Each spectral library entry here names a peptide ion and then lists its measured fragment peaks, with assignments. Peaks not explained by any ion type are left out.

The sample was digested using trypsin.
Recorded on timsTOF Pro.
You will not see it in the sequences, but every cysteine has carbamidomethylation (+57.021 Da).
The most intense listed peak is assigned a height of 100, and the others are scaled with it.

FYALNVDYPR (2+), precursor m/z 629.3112
283.139: 27 a2+
348.189: 11 YAL internal
382.169: 46 b3+
435.230: 25 y3+
550.253: 27 y4+
592.266: 11 b5-NH3+
609.302: 7 b5+
649.328: 13 y5+
763.365: 81 y6+
859.419: 9 y7-NH3+
876.447: 70 y7+
930.460: 9 y8-NH3+
947.484: 100 y8+
1110.544: 16 y9+
Estimated probability: 0.99

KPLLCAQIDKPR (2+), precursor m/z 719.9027
321.220: 17 b3-H2O+
400.260: 100 y3+
435.294: 14 b4-NH3+
452.318: 13 b4+
515.284: 21 y4+
555.290: 12 PLLCA internal
628.369: 35 y5+
655.859: 98 y11++
710.907: 15 prec-H2O++
711.395: 64 prec-NH3++
738.405: 13 y6-H2O+
756.422: 46 y6+
827.466: 34 y7+
987.506: 40 y8+
1039.554: 26 b9+
1100.581: 15 y9+
1310.713: 17 y11+
Estimated probability: 0.99